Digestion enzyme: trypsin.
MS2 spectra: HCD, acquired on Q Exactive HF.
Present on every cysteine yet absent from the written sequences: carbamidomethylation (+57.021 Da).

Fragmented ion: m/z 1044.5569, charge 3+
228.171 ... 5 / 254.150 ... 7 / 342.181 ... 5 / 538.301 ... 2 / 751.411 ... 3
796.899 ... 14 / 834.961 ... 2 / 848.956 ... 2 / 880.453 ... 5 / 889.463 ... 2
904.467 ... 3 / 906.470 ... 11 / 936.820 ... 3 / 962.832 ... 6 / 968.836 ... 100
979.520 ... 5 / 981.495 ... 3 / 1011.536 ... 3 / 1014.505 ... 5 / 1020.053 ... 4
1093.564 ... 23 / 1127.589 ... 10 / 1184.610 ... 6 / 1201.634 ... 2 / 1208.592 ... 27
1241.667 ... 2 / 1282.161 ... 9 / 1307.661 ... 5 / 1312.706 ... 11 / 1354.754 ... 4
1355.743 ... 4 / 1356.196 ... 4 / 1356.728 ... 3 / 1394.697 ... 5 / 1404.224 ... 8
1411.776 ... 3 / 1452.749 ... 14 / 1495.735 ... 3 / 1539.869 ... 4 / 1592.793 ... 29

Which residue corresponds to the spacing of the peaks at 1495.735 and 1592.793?
The separation is 97.058, consistent with proline (P) at residue mass 97.053.

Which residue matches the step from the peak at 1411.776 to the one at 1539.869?
The step is 128.093; lysine (K) has residue mass 128.095 and matches it.

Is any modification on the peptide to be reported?
Yes, list deamidation on N19.

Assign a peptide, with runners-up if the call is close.
VKPPFPVQQGYLGKPTSVN[Deamidated]NVETFAAVSR 99%

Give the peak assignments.
mz,ion
228.171,b2
342.181,PPF internal
538.301,PPFPV internal
751.411,y7
796.899,y15++
880.453,y8
889.463,y17++
968.836,y27+++
979.520,y9
1011.536,b19-NH3++
1020.053,b19++
1093.564,y10
1208.592,y11
1241.667,b11
1282.161,y24++
1307.661,y12
1354.754,b12
1394.697,y13
1404.224,y26++
1411.776,b13
1452.749,y27++
1495.735,y14
1539.869,b14
1592.793,y15